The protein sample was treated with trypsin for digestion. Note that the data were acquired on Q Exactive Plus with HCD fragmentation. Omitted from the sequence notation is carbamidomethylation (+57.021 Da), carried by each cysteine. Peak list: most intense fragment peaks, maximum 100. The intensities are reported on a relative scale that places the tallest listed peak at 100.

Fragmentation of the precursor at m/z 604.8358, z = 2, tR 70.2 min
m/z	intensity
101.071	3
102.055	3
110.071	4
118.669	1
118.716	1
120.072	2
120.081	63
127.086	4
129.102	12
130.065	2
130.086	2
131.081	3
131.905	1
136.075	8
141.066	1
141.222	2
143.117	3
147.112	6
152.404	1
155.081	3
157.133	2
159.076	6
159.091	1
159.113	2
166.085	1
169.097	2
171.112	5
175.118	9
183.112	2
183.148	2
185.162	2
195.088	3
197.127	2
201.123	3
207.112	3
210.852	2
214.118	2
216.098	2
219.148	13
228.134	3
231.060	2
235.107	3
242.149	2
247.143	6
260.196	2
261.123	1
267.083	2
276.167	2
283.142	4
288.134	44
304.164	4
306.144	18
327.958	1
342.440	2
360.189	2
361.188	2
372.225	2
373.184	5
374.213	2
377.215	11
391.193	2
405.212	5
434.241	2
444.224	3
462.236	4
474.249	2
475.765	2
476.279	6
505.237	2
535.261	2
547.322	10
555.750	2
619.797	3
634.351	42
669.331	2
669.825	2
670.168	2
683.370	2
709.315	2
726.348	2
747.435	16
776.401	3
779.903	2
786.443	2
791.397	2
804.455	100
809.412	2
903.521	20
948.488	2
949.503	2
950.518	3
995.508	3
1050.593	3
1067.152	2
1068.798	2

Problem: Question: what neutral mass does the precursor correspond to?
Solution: Taking the proton mass 1.00728 off the m/z and then multiplying by 2 gives 1207.657 Da.

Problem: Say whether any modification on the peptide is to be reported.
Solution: The answer is no.

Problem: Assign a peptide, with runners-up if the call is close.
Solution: {"ASFVGISAVTTR": 0.99}

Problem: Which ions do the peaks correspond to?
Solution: y8 (804.46), imm F (120.08), b3-H2O (288.13), y6 (634.35), y9 (903.52), b3 (306.14), y7 (747.44), internal FV-CO (219.15), y3 (377.22), y5 (547.32), y1 (175.12), y4 (476.28), b2 (159.08), internal FV (247.14), b4 (405.21), internal GI (171.11), internal FVG (304.16), b5 (462.24), internal SF (235.11), internal GI-CO (143.12), b5-H2O (444.22), internal IS (201.12), internal SF-CO (207.11), a2 (131.08), y10 (1050.59), y8-H2O (786.44), a5 (434.24), internal IS-H2O (183.11), y3-NH3 (360.19), y2 (276.17), b2-H2O (141.07)

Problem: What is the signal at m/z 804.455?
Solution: m/z 804.455 represents y8, namely the last 8 residues (GISAVTTR), charge 1+.